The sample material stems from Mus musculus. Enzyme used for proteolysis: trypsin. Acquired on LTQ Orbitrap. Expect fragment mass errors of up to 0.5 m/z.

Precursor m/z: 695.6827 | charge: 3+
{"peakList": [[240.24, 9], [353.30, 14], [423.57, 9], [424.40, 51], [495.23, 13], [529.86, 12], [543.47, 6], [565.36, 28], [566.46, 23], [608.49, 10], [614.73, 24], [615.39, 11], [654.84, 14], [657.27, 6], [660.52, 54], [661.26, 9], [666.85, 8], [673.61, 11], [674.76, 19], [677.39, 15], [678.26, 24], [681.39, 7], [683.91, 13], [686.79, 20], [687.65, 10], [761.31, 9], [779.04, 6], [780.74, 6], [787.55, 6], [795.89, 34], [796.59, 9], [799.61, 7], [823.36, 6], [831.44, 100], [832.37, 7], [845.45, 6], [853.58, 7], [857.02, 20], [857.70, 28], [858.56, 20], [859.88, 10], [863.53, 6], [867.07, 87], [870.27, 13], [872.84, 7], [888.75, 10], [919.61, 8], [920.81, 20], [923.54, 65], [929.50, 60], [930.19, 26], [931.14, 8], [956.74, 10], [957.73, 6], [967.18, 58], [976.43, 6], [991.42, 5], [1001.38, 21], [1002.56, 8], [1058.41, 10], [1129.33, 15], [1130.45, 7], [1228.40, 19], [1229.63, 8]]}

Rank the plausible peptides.
NINADEAAAMGAVYQAAALSK[Label:13C(6)] (0.99)

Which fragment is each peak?
240.24 is y2, 353.30 is y3, 424.40 is y4, 495.23 is y5, 529.86 is b11^2, 565.36 is b12^2, 608.49 is y12^2, 614.73 is b13^2, 657.27 is b6, 677.39 is y7-NH3, 795.89 is b16^2, 831.44 is b17^2, 857.70 is y8 or b18-H2O^2, 863.53 is y18-H2O^2, 867.07 is b18^2, 870.27 is b9, 923.54 is b19^2, 929.50 is y19^2, 956.74 is y9, 957.73 is y9+i, 967.18 is b20^2, 1001.38 is b10, 1002.56 is b10+i, 1058.41 is b11, 1129.33 is b12, 1130.45 is b12+i, 1228.40 is b13

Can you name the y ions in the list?
y2, y3, y4, y5, y9, y12 and y19.

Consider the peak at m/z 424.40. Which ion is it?
What appears at m/z 424.40 is y4, namely the last 4 residues (ALSK), charge 1+.

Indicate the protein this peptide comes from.
Hypoxia up-regulated protein 1 (Hyou1, Q9JKR6), residues 408 to 428.